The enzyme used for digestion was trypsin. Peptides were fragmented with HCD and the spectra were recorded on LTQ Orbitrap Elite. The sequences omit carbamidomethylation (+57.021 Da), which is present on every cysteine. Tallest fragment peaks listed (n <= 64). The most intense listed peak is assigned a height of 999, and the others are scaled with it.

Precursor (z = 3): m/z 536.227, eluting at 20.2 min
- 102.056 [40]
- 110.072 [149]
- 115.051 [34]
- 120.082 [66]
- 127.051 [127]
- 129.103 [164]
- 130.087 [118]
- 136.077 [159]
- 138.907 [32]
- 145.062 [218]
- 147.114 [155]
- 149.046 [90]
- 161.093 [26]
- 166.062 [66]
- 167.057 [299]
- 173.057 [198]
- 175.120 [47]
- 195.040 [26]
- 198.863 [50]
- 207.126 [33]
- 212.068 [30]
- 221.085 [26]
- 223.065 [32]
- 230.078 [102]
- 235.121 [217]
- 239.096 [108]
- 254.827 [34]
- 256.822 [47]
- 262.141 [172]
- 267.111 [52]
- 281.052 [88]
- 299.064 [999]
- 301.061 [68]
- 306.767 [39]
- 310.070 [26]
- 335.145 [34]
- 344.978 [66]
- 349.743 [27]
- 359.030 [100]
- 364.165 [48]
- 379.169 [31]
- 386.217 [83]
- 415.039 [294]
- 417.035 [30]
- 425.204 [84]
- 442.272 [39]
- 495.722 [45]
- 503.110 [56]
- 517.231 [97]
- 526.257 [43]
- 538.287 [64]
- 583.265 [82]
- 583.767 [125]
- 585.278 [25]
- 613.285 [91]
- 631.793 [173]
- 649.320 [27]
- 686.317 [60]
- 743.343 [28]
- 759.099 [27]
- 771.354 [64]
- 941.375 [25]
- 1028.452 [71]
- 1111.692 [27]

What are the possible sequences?
DGGDPHEQGTSTYDK (high)

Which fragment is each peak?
{"immonium E": 102.056, "immonium H": 110.072, "y1-H2O": 129.103, "y1-NH3": 130.087, "immonium Y": 136.077, "a2": 145.062, "y1": 147.114, "b2": 173.057, "b3-H2O": 212.068, "b3": 230.078, "y2": 262.141, "int. PHE": 364.165, "y3": 425.204, "y4": 526.257, "y10++": 583.265, "y5": 613.285, "y11++": 631.793, "y7": 771.354, "y9": 1028.452}